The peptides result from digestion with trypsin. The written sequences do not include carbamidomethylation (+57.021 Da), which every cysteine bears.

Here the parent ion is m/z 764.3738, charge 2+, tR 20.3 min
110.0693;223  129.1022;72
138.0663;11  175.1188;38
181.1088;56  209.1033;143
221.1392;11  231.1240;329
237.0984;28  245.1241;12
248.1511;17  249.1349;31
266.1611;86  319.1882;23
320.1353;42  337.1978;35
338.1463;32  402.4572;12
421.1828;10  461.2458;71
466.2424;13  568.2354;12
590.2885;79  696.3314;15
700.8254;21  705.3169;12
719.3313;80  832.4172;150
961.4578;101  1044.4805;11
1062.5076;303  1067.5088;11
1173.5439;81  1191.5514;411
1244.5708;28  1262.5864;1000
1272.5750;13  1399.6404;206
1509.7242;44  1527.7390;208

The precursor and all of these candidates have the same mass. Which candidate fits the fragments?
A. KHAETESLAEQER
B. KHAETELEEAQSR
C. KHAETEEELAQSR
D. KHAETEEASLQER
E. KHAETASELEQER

KHAETELEEAQSR (B). b and y ions matched in the spectrum: 11 for A, 15 for B, 13 for C, 11 for D and 9 for E.

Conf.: confident, 99%
Ions assigned:
110.07,imm. H
175.12,y1
181.11,HA-CO internal
209.10,HA internal
245.12,y2-NH3
248.15,b2-H2O
249.13,b2-NH3
266.16,b2
319.19,b3-H2O
320.14,HAE-H2O internal
337.20,b3
338.15,HAE internal
461.25,y4
466.24,b4
590.29,y5
696.33,b6
719.33,y6
832.42,y7
961.46,y8
1062.51,y9
1067.51,b9
1173.54,y10-H2O
1191.55,y10
1244.57,y11-H2O
1262.59,y11
1399.64,y12
1527.74,parent